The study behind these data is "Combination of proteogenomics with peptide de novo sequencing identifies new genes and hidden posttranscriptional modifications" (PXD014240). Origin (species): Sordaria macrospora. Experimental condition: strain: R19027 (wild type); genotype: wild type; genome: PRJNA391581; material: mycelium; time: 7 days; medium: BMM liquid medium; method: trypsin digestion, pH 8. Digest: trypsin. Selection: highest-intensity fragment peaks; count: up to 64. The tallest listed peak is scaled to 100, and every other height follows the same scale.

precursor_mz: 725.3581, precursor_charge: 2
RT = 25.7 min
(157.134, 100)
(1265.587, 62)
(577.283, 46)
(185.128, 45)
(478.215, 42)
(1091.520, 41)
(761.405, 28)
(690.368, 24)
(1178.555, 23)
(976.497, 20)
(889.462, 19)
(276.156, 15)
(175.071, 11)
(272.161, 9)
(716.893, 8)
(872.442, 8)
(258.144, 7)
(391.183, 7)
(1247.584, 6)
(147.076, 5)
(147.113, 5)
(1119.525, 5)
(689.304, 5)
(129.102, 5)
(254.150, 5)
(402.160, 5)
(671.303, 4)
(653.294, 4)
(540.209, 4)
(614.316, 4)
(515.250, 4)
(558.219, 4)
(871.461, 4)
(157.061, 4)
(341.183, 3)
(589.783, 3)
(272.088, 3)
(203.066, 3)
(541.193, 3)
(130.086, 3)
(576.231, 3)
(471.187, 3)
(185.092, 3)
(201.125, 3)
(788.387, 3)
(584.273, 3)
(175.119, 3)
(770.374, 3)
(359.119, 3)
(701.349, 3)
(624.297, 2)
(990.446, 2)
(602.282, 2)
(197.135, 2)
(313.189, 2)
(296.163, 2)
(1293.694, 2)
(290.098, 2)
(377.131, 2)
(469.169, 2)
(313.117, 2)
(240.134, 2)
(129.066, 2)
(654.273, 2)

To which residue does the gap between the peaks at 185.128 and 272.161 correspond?
The spacing comes out at 87.033. That corresponds to serine (S), residue mass 87.032.

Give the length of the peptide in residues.
The peptide has 14 residues.

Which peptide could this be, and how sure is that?
AISSN[Deamidated]SQAIVSDEK
Probability correct: 0.99

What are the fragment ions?
y1 +K 147.113; y2 +E 276.156; y3 +D 391.183; y4 +S 478.215; y5 +V 577.283; y6 +I 690.368; y7 +A 761.405; y8 +Q 889.462; y9 +S 976.497; y10 +N[Deamidated] 1091.520; y11 +S 1178.555; y11^2 589.783; y12 +S 1265.587; b2 +AI 185.128; b3 +S 272.161; b7 689.304; y1-H2O 129.102; y1-NH3 130.086; y2-H2O 258.144; y8-NH3 872.442; y12-H2O 1247.584; y12-H2O^2 624.297; b3-H2O 254.150; b4-H2O 341.183; b7-H2O 671.303; a2 157.134; int. SS-CO 147.076; int. SS-H2O 157.061; int. SS 175.071; int. IS 201.125; int. SN[Deamidated] 203.066; int. SSN[Deamidated]-H2O 272.088; int. SSN[Deamidated] 290.098; int. QAI 313.189; int. SSN[Deamidated]S 377.131; int. N[Deamidated]SQA 402.160

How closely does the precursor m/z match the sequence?
The error is +1.5 ppm, given a calculated m/z of 725.3570.

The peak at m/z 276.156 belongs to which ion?
m/z 276.156 is identified as y2, representing the last 2 residues (EK), charge 1+.

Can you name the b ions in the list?
b2, b3 and b7.

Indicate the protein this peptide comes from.
TPR domain protein (SMACR_09518, A0A8S8ZQ85), residues 267 to 280.